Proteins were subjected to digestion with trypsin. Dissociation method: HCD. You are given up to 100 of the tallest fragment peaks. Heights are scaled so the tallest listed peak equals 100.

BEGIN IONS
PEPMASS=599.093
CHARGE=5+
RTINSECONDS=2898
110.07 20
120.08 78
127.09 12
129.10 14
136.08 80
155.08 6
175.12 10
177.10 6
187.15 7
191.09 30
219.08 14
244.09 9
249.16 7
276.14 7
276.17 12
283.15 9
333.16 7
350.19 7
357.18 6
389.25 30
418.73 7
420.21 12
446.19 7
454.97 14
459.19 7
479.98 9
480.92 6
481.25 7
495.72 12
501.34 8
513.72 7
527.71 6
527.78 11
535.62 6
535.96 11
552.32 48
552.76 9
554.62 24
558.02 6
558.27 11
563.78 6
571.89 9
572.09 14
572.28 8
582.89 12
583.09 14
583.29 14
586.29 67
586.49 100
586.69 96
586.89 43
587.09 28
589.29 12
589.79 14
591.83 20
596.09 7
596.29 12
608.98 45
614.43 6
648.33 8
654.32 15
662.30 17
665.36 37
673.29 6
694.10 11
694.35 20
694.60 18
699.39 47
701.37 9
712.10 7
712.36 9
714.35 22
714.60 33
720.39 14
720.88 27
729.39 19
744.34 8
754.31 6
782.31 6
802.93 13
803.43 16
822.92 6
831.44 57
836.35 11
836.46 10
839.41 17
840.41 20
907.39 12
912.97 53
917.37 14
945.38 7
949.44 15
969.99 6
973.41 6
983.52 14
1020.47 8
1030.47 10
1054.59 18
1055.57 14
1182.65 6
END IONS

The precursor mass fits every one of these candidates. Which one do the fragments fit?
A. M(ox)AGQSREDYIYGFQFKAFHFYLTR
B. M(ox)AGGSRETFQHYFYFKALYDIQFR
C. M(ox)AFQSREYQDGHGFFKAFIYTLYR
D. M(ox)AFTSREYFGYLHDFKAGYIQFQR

The answer is A, M(ox)AGQSREDYIYGFQFKAFHFYLTR.

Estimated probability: 0.99
Annotated peaks: 110.07 imm(H) | 120.08 imm(F) | 136.08 imm(Y) | 155.08 b2-64 | 175.12 y1 | 191.09 a2 | 219.08 b2 | 276.14 int. FQ | 276.17 y2 | 333.16 int. GFQ | 350.19 y5^2+ | 389.25 y3 | 418.73 y6^2+ | 446.19 b8^2+ | 527.71 b9^2+ | 527.78 y8^2+ | 535.62 y12^3+ | 535.96 y12^3+ isotope | 554.62 y13^3+ | 586.29 parent-64^5+ | 586.49 parent-64^5+ isotope | 586.69 parent-64^5+ 2nd isotope | 586.89 parent-64^5+ 3rd isotope | 591.83 y9^2+ | 608.98 y14^3+ | 665.36 y10^2+ | 699.39 y5 | 720.39 y11-18^2+ | 720.88 y11-17^2+ | 729.39 y11^2+ | 802.93 y12^2+ | 803.43 y12^2+ isotope | 822.92 y13-17^2+ | 831.44 y13^2+ | 912.97 y14^2+ | 983.52 y7 | 1182.65 y9